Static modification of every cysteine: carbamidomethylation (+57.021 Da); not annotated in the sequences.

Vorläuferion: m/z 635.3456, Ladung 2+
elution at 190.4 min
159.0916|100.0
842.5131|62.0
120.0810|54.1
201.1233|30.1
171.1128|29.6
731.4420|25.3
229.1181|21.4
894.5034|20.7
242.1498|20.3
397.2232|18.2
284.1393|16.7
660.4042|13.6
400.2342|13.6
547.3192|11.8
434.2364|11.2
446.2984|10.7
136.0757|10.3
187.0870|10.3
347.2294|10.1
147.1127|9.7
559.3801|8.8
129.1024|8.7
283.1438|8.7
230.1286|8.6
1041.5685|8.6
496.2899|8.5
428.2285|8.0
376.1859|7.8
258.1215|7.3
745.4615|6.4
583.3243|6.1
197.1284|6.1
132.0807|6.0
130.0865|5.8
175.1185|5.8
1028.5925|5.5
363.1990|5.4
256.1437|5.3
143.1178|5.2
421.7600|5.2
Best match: DLFYALLASTR
Chance of being right: 0.99
Mods: none
Molecular formula: C59H92N14O17
Precursor mass error: +0.1 ppm
Intensity explained: 35%
Cleavages seen: 8 of 10
From protein: Polyamine oxidase (PAOX, H0Z352)
Position in protein: 320-330
Protein's organism: Taeniopygia guttata
Neutral mass: 1268.677 Da
Peak identities: imm F = 120.0810; imm Y = 136.0757; y1 = 175.1185; a2 = 201.1233; b2 = 229.1181; y3 = 363.1990; b3 = 376.1859; y4 = 434.2364; y5 = 547.3192; y6 = 660.4042; y7 = 731.4420; y8 = 894.5034; y9 = 1041.5685
Another precursor seems to contribute: LGAWPWIVSLK (2+, m/z 635.37): y1 = 147.1127; b2 = 171.1128; b3 = 242.1498; y3 = 347.2294; b4 = 428.2285; y4 = 446.2984; y5 = 559.3801; y6 = 745.4615; y7 = 842.5131; y8 = 1028.5925

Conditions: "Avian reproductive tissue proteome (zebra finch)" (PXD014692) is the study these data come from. Species of origin: Taeniopygia guttata. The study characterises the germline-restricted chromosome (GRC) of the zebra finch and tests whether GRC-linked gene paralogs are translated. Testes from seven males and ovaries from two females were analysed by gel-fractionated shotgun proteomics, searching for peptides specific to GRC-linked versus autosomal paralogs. Sample details: run type: fraction series; extract: RIPA buffer protein extract, SDS-PAGE in-gel tryptic digest. Cleaved with trypsin. These are HCD spectra acquired on Q Exactive.